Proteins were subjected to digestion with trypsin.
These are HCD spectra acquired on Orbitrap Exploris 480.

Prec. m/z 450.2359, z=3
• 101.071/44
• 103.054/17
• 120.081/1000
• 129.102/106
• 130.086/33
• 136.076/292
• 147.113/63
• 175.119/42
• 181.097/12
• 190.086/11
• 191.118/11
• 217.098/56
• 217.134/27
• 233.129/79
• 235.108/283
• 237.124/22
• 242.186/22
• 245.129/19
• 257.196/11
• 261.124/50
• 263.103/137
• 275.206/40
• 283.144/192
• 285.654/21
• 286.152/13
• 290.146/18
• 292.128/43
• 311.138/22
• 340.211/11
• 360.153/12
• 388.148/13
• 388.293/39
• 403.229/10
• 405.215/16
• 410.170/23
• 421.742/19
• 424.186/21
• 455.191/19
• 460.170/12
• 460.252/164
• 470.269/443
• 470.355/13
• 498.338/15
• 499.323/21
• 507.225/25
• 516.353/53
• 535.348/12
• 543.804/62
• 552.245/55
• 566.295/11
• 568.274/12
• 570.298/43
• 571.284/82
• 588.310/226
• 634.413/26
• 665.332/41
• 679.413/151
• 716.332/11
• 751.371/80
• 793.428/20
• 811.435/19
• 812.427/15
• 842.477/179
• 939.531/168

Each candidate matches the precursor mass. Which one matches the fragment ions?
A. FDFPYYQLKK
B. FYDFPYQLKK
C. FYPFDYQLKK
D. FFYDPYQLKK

A fits best. Counting the matched b and y ions gives 14 for A, 7 for B, 7 for C and 6 for D.

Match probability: 99%
Explained peaks: y1 +K at 147.11; y2 +K at 275.21; y3 +L at 388.29; y4 +Q at 516.35; y5 +Y at 679.41; y5^2 at 340.21; y6 +Y at 842.48; y6^2 at 421.74; y7 +P at 939.53; y7^2 at 470.27; y8^2 +F at 543.80; b2 +FD at 263.10; b3 +F at 410.17; b4 +P at 507.23; y1-18 at 129.10; y1-17 at 130.09; y2-18 at 257.20; y4-18 at 498.34; y4-17 at 499.32; a2 at 235.11; int(FP-28) at 217.13; int(PY-28) at 233.13; int(LK) at 242.19; int(FP) at 245.13; int(PY) at 261.12; int(YQ) at 292.13; int(DFP) at 360.15; int(YQL) at 405.22; int(PYY) at 424.19; int(YYQ) at 455.19; int(PYYQ) at 552.25; int(YYQL) at 568.27; int(PYYQL) at 665.33; int(PYYQLK) at 793.43; immonium Q at 101.07; immonium F at 120.08; immonium Y at 136.08